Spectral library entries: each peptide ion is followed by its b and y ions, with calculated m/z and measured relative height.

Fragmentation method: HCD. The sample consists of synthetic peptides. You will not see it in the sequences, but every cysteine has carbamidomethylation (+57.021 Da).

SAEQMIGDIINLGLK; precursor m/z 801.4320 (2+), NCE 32
147.113 6 y1+
159.076 20 b2+
260.197 3 y2+
288.119 19 b3+
317.218 18 y3+
416.178 26 b4+
430.302 13 y4+
528.327 1 y10++
544.345 26 y5+
547.218 27 b5+
657.429 17 y6+
660.302 5 b6+
770.513 14 y7+
832.351 1 b8+
885.540 13 y8+
942.562 100 y9+
945.435 1 b9+
1055.646 51 y10+
1186.686 28 y11+
1314.745 3 y12+

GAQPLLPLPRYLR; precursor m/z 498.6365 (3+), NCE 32
129.066 8 b2+
175.119 4 y1+
257.124 3 b3+
457.782 19 y7++
514.324 9 y8++
570.866 9 y9++
619.393 100 y10++
683.422 2 y11++
704.420 1 y5+
914.557 4 y7+

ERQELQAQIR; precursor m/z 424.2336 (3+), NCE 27
175.119 14 y1+
208.634 1 y3++
244.153 2 y4++
272.130 7 b4++
286.151 4 b2+
288.203 14 y2+
308.182 1 y5++
328.672 4 b5++
392.701 3 b6++
414.210 8 b3+
416.262 27 y3+
428.220 2 b7++
487.299 100 y4+
543.252 90 b4+
615.357 63 y5+
656.336 39 b5+
728.441 3 y6+
784.395 8 b6+
855.432 2 b7+

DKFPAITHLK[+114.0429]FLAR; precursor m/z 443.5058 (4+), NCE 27
175.119 12 y1+
244.129 22 b2+
244.629 6 b4++
246.156 26 y2+
280.147 2 b5++
304.164 5 b8+++
359.240 27 y3+
391.198 57 b3+
404.912 3 y9+++
431.269 3 y6++
455.743 3 b8++
460.942 15 y11+++
488.250 31 b4+
499.798 34 y7++
506.309 27 y4+
509.965 4 y12+++
512.285 5 b9++
550.322 100 y8++
559.287 50 b5+
606.864 78 y9++
633.354 5 b10++
642.383 32 y10++
672.372 3 b6+
690.909 5 y11++
748.446 14 y5+
861.531 18 y6+

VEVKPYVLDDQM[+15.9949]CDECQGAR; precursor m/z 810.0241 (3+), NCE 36
175.119 32 y1+
229.118 100 b2+
246.156 10 y2+
303.178 51 y3+
328.187 16 b3+
431.236 27 y4+
456.282 4 b4+
498.187 2 y8++
522.292 2 b9++
553.334 3 b5+
571.705 3 y9++
579.806 3 b10++
591.267 53 y5+
716.398 16 b6+
720.309 61 y6+
815.466 31 b7+
835.336 52 y7+
928.550 8 b8+
995.367 76 y8+
1043.577 5 b9+
1142.402 9 y9+
1158.604 6 b10+
1286.663 2 b11+
1385.488 1 y11+
1500.515 1 y12+

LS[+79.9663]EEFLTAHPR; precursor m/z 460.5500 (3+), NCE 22
175.119 17 y1+
205.119 14 y3++
240.638 5 y4++
272.172 56 y2+
281.090 14 b2+
291.161 20 y5++
347.703 13 y6++
409.231 47 y3+
421.238 38 y7++
480.268 47 y4+
485.759 28 y8++
550.280 24 y9++
581.315 100 y5+
633.779 40 y10++
686.243 8 b5+
694.399 45 y6+
841.468 19 y7+

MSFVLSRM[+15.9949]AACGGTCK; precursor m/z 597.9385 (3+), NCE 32
147.113 12 y1+
219.080 26 b2+
307.143 22 y2+
341.636 2 y6++
366.148 18 b3+
408.191 7 y3+
465.217 11 b4+
520.257 2 b9++
522.234 18 y5+
564.241 2 y10++
607.757 39 y11++
664.301 100 y12++
682.265 13 y6+
713.834 57 y13++
753.302 8 y7+
787.368 73 y14++
821.434 3 b7+
830.884 74 y15++
971.374 3 y9+

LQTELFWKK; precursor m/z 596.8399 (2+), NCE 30
147.113 13 y1+
242.150 49 b2+
275.208 13 y2+
343.198 6 b3+
461.287 13 y3+
472.240 4 b4+
476.269 4 y7++
540.298 10 y8++
608.355 15 y4+
721.440 13 y5+
850.482 15 y6+
951.530 100 y7+
1079.588 7 y8+

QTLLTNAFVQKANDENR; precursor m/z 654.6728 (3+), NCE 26
175.119 1 y1+
230.114 10 b2+
289.162 5 y2+
343.198 3 b3+
418.204 6 y3+
423.707 4 y7++
487.736 4 y8++
537.270 9 y9++
610.805 13 y10++
646.323 23 y11++
647.274 7 y5+
703.345 36 y12++
718.311 14 y6+
753.868 100 y13++
810.410 48 y14++
846.406 8 y7+
866.952 40 y15++
917.476 8 y16++
974.465 8 y8+
1073.533 4 y9+

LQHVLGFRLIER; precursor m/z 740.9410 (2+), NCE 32
175.119 100 y1+
242.150 14 b2+
304.162 10 y2+
379.209 74 b3+
478.277 35 b4+
530.330 13 y4+
532.822 4 b9++
551.840 4 y9++
591.361 11 b5+
620.370 56 y10++
684.399 16 y11++
795.451 4 b7+
890.521 14 y7+
951.552 5 b8+
1003.605 17 y8+
1102.673 8 y9+
1177.720 9 b10+
1239.732 6 y10+
1306.763 46 b11+